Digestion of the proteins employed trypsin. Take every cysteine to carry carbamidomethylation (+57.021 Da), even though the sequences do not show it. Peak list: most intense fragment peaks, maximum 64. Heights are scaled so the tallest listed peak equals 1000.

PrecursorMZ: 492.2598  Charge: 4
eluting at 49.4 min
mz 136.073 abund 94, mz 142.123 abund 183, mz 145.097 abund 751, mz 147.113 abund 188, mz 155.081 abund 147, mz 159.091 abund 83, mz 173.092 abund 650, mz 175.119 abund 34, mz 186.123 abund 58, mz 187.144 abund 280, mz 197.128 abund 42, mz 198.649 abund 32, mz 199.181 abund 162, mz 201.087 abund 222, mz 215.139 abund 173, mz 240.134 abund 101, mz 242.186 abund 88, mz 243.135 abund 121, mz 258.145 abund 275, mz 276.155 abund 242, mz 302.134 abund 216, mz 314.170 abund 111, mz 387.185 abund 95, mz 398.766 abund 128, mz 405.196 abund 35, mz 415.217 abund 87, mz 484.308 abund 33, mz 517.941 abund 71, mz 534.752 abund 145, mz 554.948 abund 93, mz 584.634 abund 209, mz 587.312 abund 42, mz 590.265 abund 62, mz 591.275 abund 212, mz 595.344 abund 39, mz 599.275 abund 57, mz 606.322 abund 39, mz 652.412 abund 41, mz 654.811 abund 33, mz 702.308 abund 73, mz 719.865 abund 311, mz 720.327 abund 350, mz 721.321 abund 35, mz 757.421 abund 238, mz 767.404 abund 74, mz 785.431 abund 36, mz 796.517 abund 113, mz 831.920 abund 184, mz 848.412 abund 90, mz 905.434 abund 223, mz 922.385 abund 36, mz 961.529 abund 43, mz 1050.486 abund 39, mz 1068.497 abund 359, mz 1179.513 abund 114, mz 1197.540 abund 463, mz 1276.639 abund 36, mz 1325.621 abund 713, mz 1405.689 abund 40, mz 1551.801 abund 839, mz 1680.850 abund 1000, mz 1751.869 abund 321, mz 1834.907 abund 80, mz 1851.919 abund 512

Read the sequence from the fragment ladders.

Precursor m/z 492.2598, charge 4+, neutral mass 1965.010 Da.

From a start of water plus a proton (19.018), the y ions read from the C-terminal end:
y1 147.113: +128.095 = K
y2 276.155: +129.042 = E
y3 405.196: +129.041 = E
y4 591.275: +186.079 = W
y5 720.327: +129.052 = E
y6 848.412: +128.085 = K
y7 905.434: +57.022 = G
y8 1068.497: +163.063 = Y
y9 1197.540: +129.043 = E
y10 1325.621: +128.081 = K
y12 1551.801: +226.180 = perhaps L/I + L/I
y13 1680.850: +129.049 = E
y14 1751.869: +71.019 = A
Step from the final y ion to the whole peptide (MH+): 214.15 = possibly L/I + T

b ions in order from the N-terminus, measured from a proton (1.007):
b2 215.139: +214.132 = possibly L/I + T
b4 415.217: +200.078 = possibly A + E

The steps fix <gap 214.132>AE<gap 226.180>KEYGKEWEEK, where a mass stands for residues that they leave open.

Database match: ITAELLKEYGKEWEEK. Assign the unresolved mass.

The gap of 214.132 is IT, calculated 214.132.
The gap of 226.180 is LL, calculated 226.168.
The peptide's calculated mass is 1965.010 Da.

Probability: 99%
Labelled peaks:
mz,ion
136.073,imm. Y
145.097,int(TA-CO)
147.113,y1
155.081,int(TA-H2O)
159.091,imm. W
173.092,int(TA)
186.123,int(GK)
187.144,a2
197.128,b2-H2O
201.087,int(AE)
215.139,b2
242.186,int(LK)
243.135,int(EL)
258.145,y2-H2O
276.155,y2
302.134,int(TAE)
314.170,int(AEL)
387.185,y3-H2O
405.196,y3
415.217,b4
484.308,int(ELLK)
517.941,y12 3+
534.752,y8 2+
584.634,y14 3+
590.265,y9-H2O 2+
591.275,y4
599.275,y9 2+
654.811,y10-NH3 2+
702.308,y5-H2O
719.865,y11 2+
720.327,y5
767.404,y12-H2O 2+
831.920,y13-H2O 2+
848.412,y6
905.434,y7
1050.486,y8-H2O
1068.497,y8
1179.513,y9-H2O
1197.540,y9
1325.621,y10
1551.801,y12
1680.850,y13
1751.869,y14
1834.907,y15-H2O